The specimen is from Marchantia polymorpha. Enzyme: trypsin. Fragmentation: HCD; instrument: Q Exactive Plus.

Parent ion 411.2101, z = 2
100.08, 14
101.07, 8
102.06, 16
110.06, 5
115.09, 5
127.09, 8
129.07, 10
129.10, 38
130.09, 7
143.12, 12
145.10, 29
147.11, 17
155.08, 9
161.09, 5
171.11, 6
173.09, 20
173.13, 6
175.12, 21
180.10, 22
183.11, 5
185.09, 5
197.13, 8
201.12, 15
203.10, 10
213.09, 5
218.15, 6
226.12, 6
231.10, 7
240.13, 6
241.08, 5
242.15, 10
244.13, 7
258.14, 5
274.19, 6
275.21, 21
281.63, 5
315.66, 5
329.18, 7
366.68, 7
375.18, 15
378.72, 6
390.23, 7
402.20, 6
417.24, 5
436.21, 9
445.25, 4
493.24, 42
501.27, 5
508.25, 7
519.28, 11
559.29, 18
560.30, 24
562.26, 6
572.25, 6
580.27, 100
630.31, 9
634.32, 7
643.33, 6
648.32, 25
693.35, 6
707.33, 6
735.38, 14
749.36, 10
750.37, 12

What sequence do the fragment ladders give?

Precursor m/z = 411.2101, charge = 2+, neutral mass = 820.406 Da.

Stepping through the y ions from the C-terminus, beginning from water plus a proton (19.018):
y1 175.12: +156.10 = R
y(n) 436.21: +261.09 = a gap that may be C(+57.02) + T, or M(+15.99) + N (this step gives no order)
y(n) 493.24: +57.03 = G
y(n) 580.27: +87.03 = S
y(n) 693.35: +113.08 = L/I
y(n) 750.37: +57.02 = G
From the last y ion up to MH+: 71.04 = A

Take a proton (1.007) as the start and read the b series from the N-terminus:
b(n) 129.07: +128.06 = a gap that may be Q, or A + G (this step gives no order)
b(n) 242.15: +113.08 = L/I
b(n) 329.18: +87.03 = S

Reading, N- to C-terminus: AGLSG<gap 261.09>R (unresolved stretches are given as masses). Each L may be isoleucine.

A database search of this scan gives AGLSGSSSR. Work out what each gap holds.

SSS accounts for the 261.09 gap (calc. 261.096).
Total: 820.404 Da calculated, 820.406 Da from the precursor.

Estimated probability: 99%
Fragment assignments: y1 (175.12), y4 (436.21), y5 (493.24), y6 (580.27), y7 (693.35), y8 (750.37), b2 (129.07), b3 (242.15), b4 (329.18), y6-18 (562.26), y6-18(2+) (281.63), y8-18(2+) (366.68), a2 (101.07), precursor-18(2+) (402.20), internal GLS-18 (240.13), internal GLS (258.14)